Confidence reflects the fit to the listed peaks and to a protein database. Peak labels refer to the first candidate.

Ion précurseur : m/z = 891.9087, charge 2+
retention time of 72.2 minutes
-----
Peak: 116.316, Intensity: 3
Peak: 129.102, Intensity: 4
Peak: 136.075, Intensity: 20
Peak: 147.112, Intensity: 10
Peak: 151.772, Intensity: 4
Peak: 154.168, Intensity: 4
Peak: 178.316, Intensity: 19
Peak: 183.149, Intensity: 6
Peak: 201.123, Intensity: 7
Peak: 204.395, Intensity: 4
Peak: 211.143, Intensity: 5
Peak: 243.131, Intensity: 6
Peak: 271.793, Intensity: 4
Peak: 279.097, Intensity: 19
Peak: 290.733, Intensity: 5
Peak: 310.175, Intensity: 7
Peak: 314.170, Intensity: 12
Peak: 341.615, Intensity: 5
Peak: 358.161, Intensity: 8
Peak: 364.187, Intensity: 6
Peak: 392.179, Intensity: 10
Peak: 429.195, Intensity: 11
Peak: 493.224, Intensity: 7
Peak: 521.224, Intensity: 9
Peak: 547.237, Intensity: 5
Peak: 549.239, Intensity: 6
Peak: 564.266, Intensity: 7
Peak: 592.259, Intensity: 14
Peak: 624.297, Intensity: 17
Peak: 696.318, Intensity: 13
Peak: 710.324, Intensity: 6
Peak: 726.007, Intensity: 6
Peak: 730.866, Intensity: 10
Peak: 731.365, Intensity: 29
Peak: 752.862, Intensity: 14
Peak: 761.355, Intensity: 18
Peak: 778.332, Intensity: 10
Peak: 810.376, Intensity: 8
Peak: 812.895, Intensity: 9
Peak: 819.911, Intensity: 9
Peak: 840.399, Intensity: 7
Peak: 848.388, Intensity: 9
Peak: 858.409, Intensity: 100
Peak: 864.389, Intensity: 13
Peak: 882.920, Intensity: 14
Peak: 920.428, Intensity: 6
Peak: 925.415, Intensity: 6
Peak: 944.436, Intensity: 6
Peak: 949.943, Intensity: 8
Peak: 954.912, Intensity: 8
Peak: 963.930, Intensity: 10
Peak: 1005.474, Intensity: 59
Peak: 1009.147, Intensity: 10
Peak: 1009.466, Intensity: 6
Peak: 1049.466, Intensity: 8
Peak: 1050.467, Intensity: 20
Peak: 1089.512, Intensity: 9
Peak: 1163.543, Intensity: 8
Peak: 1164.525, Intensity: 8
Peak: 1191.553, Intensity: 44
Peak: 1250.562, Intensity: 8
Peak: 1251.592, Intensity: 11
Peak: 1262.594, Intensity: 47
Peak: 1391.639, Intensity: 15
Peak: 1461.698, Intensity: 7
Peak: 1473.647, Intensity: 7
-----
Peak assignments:
m/z 129.102: y1-H2O
m/z 136.075: imm(Y)
m/z 147.112: y1
m/z 243.131: LE internal
m/z 279.097: b2
m/z 310.175: y2
m/z 314.170: LEA internal
m/z 358.161: DLE internal
m/z 364.187: a3
m/z 392.179: b3
m/z 429.195: DLEA internal
m/z 493.224: a4
m/z 521.224: b4
m/z 549.239: PHQGE internal
m/z 564.266: a5
m/z 592.259: b5
m/z 624.297: y5
m/z 696.318: y11++
m/z 752.862: y12++
m/z 761.355: y6
m/z 778.332: b6
m/z 810.376: y13++
m/z 840.399: y7-H2O
m/z 858.409: y7
m/z 925.415: b7
m/z 1005.474: y8
m/z 1191.553: y9
m/z 1262.594: y10
m/z 1391.639: y11
m/z 1473.647: b12
Plausible peptides:
- YDLEAWFPHQGEYK [high, 99%]
Chemical formula: C85H111N19O24 | Calculated monoisotopic mass: 1781.8049 Da | Error: -1.2 ppm | Backbone bonds with an ion: 11 of 13 | Neutral mass: 1781.803 Da | Residues whose order the peaks leave open: Q10-E12

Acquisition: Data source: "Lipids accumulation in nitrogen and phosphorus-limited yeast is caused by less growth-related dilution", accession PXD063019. Species listed for the study: Yarrowia lipolytica and Rhodotorula toruloides. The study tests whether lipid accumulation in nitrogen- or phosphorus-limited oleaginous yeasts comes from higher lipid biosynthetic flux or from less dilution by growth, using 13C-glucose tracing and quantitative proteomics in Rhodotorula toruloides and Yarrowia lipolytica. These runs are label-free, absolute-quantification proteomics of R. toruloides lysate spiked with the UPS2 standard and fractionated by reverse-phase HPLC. The proteins were cleaved with trypsin. Precursor fragmentation: HCD.